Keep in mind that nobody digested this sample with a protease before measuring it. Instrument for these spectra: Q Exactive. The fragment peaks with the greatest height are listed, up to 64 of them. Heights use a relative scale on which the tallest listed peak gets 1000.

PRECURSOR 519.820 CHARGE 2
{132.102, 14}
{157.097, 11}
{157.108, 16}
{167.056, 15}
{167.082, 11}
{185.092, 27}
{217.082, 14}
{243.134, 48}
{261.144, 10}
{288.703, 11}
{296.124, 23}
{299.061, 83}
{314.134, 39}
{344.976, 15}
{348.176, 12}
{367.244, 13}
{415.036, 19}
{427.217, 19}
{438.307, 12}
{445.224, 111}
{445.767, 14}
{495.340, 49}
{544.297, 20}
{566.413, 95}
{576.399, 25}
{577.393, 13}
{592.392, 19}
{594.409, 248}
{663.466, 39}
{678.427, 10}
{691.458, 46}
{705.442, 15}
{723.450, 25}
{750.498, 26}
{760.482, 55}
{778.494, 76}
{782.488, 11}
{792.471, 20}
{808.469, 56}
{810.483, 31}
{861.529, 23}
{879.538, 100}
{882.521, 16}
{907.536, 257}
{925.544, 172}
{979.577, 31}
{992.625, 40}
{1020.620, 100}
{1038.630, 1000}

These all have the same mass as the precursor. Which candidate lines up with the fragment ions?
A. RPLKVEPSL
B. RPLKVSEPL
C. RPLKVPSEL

C.

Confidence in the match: firm, 99%
What each peak is: p at 1038.63; b8 at 907.54; b5 at 594.41; y4 at 445.22; a8 at 879.54; a5 at 566.41; b7 at 778.49; b7-18 at 760.48; b4 at 495.34; y2-18 at 243.13; b6 at 691.46; a6 at 663.47; PSE internal at 314.13; a7 at 750.50; b5-18 at 576.40; PSE-18 internal at 296.12; y5 at 544.30; y4-18 at 427.22; y8 at 882.52; y1 at 132.10; b3 at 367.24; y3 at 348.18; PLKV internal at 438.31; b5-18^2 at 288.70; y2 at 261.14